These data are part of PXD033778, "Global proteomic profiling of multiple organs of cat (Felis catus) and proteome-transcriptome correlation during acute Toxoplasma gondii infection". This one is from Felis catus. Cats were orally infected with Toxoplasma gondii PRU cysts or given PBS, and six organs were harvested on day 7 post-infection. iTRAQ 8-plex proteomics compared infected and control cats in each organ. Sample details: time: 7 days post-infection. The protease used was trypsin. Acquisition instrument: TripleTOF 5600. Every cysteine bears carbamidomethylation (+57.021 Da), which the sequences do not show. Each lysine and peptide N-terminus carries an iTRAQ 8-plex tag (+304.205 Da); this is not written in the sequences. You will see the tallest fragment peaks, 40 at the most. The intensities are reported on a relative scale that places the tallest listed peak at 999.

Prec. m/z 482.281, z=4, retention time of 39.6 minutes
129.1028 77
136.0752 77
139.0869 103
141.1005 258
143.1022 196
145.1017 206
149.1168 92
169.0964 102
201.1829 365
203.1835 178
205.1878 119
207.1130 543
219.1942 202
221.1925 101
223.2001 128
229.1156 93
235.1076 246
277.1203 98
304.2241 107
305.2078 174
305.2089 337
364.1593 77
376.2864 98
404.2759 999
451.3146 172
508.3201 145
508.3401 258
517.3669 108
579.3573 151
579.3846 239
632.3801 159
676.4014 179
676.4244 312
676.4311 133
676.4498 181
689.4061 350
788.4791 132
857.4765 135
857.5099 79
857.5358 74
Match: VLDGVSFEVPAGK (0.99)
Modified residues: only the fixed ones
Calculated monoisotopic mass: 1925.1083 Da
Explained intensity: 39%
Backbone bonds with an ion: 9 of 12
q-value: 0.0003
Protein's organism: Felis catus
Residues the ladder does not order: S6-V9
Fragment matches: {"451.3146": "y1", "508.3401": "y2", "579.3846": "y3", "676.4311": "y4", "404.2759": "b1", "517.3669": "b2", "632.3801": "b3", "689.4061": "b4", "788.4791": "b5", "857.5099": "b6-H2O", "376.2864": "a1", "305.2089": "tag ion"}